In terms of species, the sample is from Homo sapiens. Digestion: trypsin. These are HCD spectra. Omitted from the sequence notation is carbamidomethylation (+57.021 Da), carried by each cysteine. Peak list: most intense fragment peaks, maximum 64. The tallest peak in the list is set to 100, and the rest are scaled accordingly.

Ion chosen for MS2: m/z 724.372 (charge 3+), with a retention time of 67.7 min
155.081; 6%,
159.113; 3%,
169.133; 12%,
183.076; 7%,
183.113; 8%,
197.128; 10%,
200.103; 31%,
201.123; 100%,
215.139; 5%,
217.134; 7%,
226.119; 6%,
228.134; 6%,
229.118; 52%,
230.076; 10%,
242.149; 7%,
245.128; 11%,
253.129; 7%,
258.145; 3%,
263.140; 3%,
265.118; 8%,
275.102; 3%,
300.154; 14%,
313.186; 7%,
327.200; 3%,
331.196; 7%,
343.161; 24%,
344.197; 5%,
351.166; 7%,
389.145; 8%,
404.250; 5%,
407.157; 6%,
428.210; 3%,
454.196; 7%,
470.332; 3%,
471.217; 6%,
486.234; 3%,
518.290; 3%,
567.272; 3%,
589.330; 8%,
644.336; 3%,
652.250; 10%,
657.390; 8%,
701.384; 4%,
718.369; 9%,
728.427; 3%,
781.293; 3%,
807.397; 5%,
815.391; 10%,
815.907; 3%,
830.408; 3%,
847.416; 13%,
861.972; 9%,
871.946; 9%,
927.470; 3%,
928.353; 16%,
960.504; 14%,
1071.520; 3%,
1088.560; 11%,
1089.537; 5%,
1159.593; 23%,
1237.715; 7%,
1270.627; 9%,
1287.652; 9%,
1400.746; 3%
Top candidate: DLAQINDLQAQLEEANKEK selected as M+1 (0.90)
Modifications: none
Calculated mass: 2169.0913 Da
Explained intensity: 62%
Backbone bonds with an ion: 13 of 18
Source protein: Unconventional myosin-XVIIIa (MYO18A, Q92614)
Location: 1772-1790
Taxon: Homo sapiens
Neutral mass: 2170.094 Da (M+1 peak)
Order not fixed by the main ion series: D1-L2, I5-D7, K17-K19
Peak identities:
200.103  int AQ
201.123  a2
228.134  int IN
229.118  b2
230.076  int ND
242.149  int QI
258.145  y2-18
300.154  b3
313.186  int LAQ
343.161  int IND
404.250  y3
428.210  b4
471.217  int QIND
518.290  y4
589.330  y5
644.336  y11^2+
718.369  y6
847.416  y7
871.946  y15^2+
927.470  y16-17^2+
960.504  y8
1071.520  y9-17
1088.560  y9
1159.593  y10
1270.627  y11-17
1287.652  y11
1400.746  y12